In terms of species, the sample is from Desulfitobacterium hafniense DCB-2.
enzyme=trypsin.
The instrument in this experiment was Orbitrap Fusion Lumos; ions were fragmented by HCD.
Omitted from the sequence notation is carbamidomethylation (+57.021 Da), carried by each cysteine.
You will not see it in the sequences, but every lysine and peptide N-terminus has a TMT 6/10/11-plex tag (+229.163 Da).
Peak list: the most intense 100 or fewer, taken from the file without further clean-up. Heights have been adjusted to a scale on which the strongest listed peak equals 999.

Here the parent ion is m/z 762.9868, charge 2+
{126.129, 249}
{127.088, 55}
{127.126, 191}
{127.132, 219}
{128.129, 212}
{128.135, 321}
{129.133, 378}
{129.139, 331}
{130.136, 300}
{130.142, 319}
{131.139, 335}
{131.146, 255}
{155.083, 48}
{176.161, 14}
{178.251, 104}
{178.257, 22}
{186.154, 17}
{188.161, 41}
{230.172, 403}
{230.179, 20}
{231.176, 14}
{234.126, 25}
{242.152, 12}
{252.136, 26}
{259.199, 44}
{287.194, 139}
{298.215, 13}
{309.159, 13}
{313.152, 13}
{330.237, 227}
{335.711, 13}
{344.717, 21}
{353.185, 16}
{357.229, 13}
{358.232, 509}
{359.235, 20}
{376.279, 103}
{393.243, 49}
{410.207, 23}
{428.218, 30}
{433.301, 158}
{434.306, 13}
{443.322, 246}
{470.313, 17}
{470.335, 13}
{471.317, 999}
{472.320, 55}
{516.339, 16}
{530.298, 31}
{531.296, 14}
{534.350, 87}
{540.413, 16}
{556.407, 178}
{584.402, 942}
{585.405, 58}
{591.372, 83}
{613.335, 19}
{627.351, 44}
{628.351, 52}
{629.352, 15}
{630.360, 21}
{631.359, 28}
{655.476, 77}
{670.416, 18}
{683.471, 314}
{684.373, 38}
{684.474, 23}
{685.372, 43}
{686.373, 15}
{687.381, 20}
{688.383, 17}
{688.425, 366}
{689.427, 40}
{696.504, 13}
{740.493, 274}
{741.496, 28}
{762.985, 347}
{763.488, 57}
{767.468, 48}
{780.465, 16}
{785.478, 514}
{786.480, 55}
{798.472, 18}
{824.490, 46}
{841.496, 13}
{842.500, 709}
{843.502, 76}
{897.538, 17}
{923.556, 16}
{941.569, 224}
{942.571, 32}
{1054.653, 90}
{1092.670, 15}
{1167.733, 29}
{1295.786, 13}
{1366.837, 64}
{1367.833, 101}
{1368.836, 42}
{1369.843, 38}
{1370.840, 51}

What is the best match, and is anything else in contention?
1. GALLVGPPGTGK, 99%

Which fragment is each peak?
mz,ion
126.129,tag reporter
127.088,internal GP-28
127.126,tag reporter
127.132,tag reporter
128.129,tag reporter
128.135,tag reporter
129.133,tag reporter
129.139,tag reporter
130.136,tag reporter
130.142,tag reporter
131.139,tag reporter
131.146,tag reporter
155.083,internal GP
230.172,intact tag
231.176,intact tag isotope
252.136,internal GPP
259.199,a1
287.194,b1
298.215,internal ALL
309.159,internal GPPG
313.152,internal PGTG
330.237,a2
353.185,internal PPGT
358.232,b2
359.235,b2 isotope
376.279,y1
393.243,y6^2+
410.207,internal PPGTG
433.301,y2
434.306,y2 isotope
443.322,a3
471.317,b3
472.320,b3 isotope
516.339,y3-18
534.350,y3
556.407,a4
584.402,b4
585.405,b4 isotope
591.372,y4
655.476,a5
670.416,y5-18
683.471,b5
684.474,b5 isotope
688.425,y5
689.427,y5 isotope
740.493,b6
741.496,b6 isotope
762.985,parent^2+
763.488,parent^2+ isotope
767.468,y6-18
785.478,y6
786.480,y6 isotope
824.490,y7-18
842.500,y7
843.502,y7 isotope
923.556,y8-18
941.569,y8
942.571,y8 isotope
1054.653,y9
1092.670,b10
1167.733,y10

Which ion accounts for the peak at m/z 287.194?
It is b1 at m/z 287.194: the first residue (G), charge 1+.